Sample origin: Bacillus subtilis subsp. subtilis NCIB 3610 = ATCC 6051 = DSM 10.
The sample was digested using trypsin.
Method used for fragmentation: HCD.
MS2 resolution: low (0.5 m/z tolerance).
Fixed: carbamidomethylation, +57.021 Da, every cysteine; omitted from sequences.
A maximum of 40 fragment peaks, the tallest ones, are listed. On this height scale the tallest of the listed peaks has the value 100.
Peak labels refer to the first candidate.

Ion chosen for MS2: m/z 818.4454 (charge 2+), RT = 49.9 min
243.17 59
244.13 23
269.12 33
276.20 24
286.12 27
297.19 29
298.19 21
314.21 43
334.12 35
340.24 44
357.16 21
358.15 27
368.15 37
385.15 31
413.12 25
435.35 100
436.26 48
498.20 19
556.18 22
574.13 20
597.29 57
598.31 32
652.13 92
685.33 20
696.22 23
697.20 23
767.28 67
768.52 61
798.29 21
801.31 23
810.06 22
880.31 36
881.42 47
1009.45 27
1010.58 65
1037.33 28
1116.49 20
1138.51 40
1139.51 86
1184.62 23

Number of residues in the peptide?
A total of 16 residues.

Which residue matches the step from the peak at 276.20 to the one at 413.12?
Observed 136.92, residue mass 137.06, matched to histidine (H).

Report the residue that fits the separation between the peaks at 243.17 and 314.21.
Difference 71.04, in line with alanine (A) (residue mass 71.04).

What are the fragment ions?
243.17 [b3]; 276.20 [y2]; 286.12 [a4]; 297.19 [b4-NH3]; 314.21 [b4]; 357.16 [a5]; 368.15 [b5-NH3]; 385.15 [b5]; 413.12 [y3]; 498.20 [b6]; 597.29 [y5]; 696.22 [y6]; 697.20 [y13++]; 767.28 [y7]; 880.31 [y8]; 1009.45 [y9]; 1138.51 [y10]

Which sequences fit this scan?
AGNAALEEIAVALHTR, 0.99

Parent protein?
2-isopropylmalate synthase (leuA, P94565), residues 235 to 250.

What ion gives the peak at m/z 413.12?
The ion observed at m/z 413.12 is y3. It represents the last 3 residues (HTR), charge 1+.